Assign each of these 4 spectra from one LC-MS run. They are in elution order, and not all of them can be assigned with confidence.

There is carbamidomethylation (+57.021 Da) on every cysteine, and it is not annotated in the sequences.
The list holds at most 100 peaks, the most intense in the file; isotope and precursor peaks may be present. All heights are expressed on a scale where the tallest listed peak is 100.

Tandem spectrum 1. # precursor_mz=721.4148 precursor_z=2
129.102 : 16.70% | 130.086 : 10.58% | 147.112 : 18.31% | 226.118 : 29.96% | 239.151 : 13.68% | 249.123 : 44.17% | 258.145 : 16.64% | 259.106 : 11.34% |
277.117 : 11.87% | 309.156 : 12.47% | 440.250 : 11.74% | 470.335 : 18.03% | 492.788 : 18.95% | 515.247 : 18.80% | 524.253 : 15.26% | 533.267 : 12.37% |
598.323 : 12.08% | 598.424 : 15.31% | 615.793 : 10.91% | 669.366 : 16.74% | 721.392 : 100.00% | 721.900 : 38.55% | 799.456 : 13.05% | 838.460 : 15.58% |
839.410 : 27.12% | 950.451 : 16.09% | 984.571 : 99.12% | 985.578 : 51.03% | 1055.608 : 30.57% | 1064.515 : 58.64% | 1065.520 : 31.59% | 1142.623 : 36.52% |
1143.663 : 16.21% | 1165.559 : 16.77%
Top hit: VSISAPSSDKPLIK
ID confidence: 90%
Not ruled out: -
Elemental formula: C64H112N16O21 | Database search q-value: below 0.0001 | Protein's organism: Homo sapiens
Annotated peaks: 984.571 (y9), 985.578 (y9 isotope), 1055.608 (y10), 492.788 (y9^2), 515.247 (int PSSDK), 147.112 (y1), 470.335 (y4), 129.102 (y1-H2O), 598.424 (y5), 440.250 (b5-H2O), 130.086 (y1-NH3)

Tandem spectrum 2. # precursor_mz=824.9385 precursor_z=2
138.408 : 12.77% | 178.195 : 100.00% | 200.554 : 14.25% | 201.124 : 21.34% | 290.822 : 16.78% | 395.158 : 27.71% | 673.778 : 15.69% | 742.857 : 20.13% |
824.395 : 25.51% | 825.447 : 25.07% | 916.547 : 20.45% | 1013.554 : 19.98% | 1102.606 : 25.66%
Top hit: ISSQMWLQLSQSLK
ID confidence: 60%
Not ruled out: something unlisted, 40%
Annotated peaks: 1102.606 (y9), 201.124 (b2), 916.547 (y8)

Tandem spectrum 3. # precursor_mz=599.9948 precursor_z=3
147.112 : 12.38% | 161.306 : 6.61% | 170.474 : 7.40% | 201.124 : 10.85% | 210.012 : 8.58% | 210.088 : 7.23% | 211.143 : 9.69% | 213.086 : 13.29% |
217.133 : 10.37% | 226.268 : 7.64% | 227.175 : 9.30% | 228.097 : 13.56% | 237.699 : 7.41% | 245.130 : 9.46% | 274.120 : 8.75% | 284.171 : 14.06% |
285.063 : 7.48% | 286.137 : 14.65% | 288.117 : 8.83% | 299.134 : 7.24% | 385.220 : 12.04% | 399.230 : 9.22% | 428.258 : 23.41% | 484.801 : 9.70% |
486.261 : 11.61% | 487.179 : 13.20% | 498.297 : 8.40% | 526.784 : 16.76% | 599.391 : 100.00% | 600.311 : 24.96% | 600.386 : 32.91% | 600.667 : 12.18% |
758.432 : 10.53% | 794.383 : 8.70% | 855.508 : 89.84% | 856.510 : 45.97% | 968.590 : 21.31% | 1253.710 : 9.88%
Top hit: GSTADLDGLLPFLLTHK
ID confidence: 90%
Not ruled out: -
Elemental formula: C82H132N20O25 | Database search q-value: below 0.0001 | Protein's organism: Homo sapiens
Annotated peaks: 855.508 (y7), 856.510 (y7 isotope), 428.258 (y7^2), 968.590 (y8), 286.137 (int LDG), 284.171 (y2), 228.097 (b3-H2O), 147.112 (y1), 385.220 (y3), 217.133 (int PF-CO), 1253.710 (y11), 484.801 (y8^2), 211.143 (int LP), 245.130 (int PF), 227.175 (int LL), 288.117 (int TAD), 498.297 (y4), 299.134 (b4-H2O)

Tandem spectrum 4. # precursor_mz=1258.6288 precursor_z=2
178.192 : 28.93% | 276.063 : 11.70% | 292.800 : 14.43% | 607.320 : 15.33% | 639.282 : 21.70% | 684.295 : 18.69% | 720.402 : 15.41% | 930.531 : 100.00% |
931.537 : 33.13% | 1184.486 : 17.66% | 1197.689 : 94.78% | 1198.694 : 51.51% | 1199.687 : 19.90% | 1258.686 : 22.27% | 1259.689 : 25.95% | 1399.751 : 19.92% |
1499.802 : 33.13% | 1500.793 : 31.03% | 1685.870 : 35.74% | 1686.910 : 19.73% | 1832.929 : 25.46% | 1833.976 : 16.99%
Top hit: YGSYNVFWTSNPGLPLLTEMVK
ID confidence: 90%
Not ruled out: -
Elemental formula: C118H174N26O33S | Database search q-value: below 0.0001 | Protein's organism: Homo sapiens
Annotated peaks: 930.531 (y8), 1197.689 (y11), 1198.694 (y11 isotope), 1685.870 (y15), 931.537 (y8 isotope), 1499.802 (y14), 1500.793 (y14 isotope), 1832.929 (y16), 1199.687 (y11 2nd isotope), 684.295 (b6), 720.402 (y6), 607.320 (y5)

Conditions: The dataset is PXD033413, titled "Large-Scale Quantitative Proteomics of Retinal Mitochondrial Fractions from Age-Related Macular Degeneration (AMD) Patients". The sample was taken from Homo sapiens. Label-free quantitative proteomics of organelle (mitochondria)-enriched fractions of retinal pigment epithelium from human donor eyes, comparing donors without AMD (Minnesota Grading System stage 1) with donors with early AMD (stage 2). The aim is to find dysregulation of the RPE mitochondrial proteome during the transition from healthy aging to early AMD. Sample details: material: retinal pigment epithelium, organelle-enriched fraction; clinical group: early AMD (Minnesota Grading System stage 2). Proteins were subjected to digestion with trypsin. Data were collected on Orbitrap Fusion Lumos.